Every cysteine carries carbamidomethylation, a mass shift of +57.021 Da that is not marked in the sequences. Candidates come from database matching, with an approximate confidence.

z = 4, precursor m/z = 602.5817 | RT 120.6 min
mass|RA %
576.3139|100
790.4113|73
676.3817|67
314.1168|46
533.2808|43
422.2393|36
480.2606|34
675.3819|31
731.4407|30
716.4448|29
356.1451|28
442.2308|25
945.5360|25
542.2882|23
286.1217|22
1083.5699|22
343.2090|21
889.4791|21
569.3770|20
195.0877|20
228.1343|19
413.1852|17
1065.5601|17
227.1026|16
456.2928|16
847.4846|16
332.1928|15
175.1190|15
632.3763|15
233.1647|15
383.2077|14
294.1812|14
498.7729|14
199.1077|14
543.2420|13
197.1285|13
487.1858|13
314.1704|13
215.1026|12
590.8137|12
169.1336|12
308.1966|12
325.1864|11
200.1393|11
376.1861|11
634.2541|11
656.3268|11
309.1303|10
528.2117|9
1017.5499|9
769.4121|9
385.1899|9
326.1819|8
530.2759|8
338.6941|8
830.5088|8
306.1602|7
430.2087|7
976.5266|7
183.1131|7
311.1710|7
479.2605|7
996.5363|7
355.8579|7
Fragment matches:
294.1812: y2 +FK
480.2606: y3 +W
676.3817: y5 +PV
338.6941: y5²⁺
1017.5499: y8 +NLN
195.0877: b2 +GH
309.1303: b3 +N
543.2420: b5 +PH
656.3268: b6 +I
769.4121: b7 +L
442.2308: b8²⁺ +N
996.5363: b9 +L
498.7729: b9²⁺
1083.5699: b10 +S
542.2882: b10²⁺
590.8137: b11²⁺ +P
1065.5601: b10-H2O
533.2808: b10-H2O²⁺
308.1966: int PPL
311.1710: int NPV
325.1864: int PLN
383.2077: int PVW
422.2393: int PPLN
530.2759: int PVWF
Call: GHNPHILNLSPPLNLNPVWFK 99%
PTMs: none | Chemical formula: C114H171N31O27 | Precursor error: +0.7 ppm | Cleavages seen: 13 of 20 | Precursor neutral mass: 2406.298 Da
Probably co-isolated: FLDVVVSALSR [z=2] - y1 175.1190, b3 376.1861, y6 632.3763, y7 731.4407, y8 830.5088, y9 945.5360

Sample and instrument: The biological material was derived from Dicentrarchus labrax. Experimental condition: material: liver; time: 85 days of feeding. Digestion protease: trypsin. The experiment used Q Exactive as its mass spectrometer.